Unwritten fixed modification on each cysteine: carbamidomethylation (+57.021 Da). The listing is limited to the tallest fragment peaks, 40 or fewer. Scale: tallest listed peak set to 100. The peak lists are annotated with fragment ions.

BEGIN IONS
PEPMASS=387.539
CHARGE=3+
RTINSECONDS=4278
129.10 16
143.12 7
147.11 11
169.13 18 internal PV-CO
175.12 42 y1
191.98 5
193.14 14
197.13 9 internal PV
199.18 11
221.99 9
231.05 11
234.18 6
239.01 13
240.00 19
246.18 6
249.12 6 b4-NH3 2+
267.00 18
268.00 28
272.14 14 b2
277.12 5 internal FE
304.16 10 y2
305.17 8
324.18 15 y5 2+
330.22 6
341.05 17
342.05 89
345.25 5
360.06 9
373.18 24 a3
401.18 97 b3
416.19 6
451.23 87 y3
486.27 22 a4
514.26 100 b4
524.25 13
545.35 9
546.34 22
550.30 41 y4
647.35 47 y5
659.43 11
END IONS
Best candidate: RDELPVFER
Reliability: 99%
Elemental formula: C51H81N15O16
Intensity explained: 59%
Bond coverage: 7 of 8
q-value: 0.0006
From protein: tRNA pseudouridine synthase-like 1 (PUSL1, Q8N0Z8)
Taxon: Homo sapiens

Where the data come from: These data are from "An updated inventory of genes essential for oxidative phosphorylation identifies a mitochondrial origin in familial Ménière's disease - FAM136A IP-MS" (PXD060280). The biological source of the sample is Homo sapiens. Cleavage enzyme: trypsin. Measured on Orbitrap Exploris 480 (HCD).